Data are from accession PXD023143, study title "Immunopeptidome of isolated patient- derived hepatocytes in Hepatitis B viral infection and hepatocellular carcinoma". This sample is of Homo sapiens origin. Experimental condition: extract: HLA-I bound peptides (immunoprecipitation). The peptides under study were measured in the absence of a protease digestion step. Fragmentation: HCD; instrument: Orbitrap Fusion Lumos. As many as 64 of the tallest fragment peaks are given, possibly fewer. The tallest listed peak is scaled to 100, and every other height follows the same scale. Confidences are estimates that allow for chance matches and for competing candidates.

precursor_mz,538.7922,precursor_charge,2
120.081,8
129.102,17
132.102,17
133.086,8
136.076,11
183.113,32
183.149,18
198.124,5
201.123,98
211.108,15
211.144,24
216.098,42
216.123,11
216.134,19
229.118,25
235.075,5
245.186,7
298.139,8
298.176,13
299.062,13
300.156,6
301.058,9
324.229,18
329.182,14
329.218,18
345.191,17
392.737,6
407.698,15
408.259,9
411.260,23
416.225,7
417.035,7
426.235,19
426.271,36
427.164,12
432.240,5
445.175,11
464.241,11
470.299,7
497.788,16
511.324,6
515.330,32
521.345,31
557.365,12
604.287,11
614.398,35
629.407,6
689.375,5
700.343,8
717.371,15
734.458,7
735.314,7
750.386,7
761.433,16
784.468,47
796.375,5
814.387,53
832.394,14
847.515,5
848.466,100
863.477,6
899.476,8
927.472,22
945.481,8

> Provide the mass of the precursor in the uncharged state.
Subtract 1.00728 from the m/z and multiply the result by 2: 1075.570 Da.

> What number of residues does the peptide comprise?
A total of 9 residues.

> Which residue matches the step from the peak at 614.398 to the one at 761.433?
The gap amounts to 147.035; the matching residue is methionine (M) with oxidation at residue mass 147.035.

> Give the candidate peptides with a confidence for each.
EVSM(ox)VRNLI
Estimated confidence: 0.99

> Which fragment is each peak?
132.10,y_1
245.19,y_2
515.33,y_4
614.40,y_5
761.43,y_6
848.47,y_7
229.12,b_2
832.39,b_7
945.48,b_8
784.47,y_7-CH4SO
416.23,y_7-NH3 2+
211.11,b_2-H2O
298.14,b_3-H2O
445.18,b_4-H2O
700.34,b_6-H2O
814.39,b_7-H2O
407.70,b_7-H2O 2+
927.47,b_8-H2O
464.24,b_8-H2O 2+
201.12,a_2
235.08,internal SM(ox)

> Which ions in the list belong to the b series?
b2, b7 and b8.